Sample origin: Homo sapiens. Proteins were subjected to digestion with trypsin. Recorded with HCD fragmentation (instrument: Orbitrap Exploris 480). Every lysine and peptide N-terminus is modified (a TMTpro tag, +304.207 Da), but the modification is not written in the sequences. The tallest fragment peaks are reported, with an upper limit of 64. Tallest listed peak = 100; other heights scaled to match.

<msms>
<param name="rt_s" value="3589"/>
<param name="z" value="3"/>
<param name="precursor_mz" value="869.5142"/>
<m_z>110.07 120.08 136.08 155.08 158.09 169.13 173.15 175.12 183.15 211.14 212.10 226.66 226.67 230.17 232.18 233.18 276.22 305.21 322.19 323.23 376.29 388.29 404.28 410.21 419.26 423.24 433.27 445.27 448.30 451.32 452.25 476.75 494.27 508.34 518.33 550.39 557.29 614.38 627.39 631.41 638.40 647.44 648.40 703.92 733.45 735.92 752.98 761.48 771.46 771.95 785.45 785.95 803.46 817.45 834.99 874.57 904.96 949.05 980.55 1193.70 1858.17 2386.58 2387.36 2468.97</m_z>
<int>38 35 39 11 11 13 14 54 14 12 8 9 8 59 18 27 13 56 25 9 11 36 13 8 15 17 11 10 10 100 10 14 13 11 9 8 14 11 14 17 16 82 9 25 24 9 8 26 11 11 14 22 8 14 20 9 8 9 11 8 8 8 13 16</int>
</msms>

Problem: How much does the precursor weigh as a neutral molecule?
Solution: 2605.521 Da, from (m/z − 1.00728) × 3.

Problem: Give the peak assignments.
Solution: 136.08 [Imm-Y]; 305.21 [whole tag]; 445.27 [b2-CH4SO]; 451.32 [y1]; 452.25 [b1]; 550.39 [y2]; 647.44 [y3]; 735.92 [b8²⁺]; 761.48 [y4]; 817.45 [b9²⁺]; 874.57 [y5]; 980.55 [b12²⁺]

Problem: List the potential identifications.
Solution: M[Oxidation]GVGKLEMYVLNPVK
Conf.: 95%
Alternatives: MGVGKLEM[Oxidation]YVLNPVK - 5%
These differ only in where the modification sits.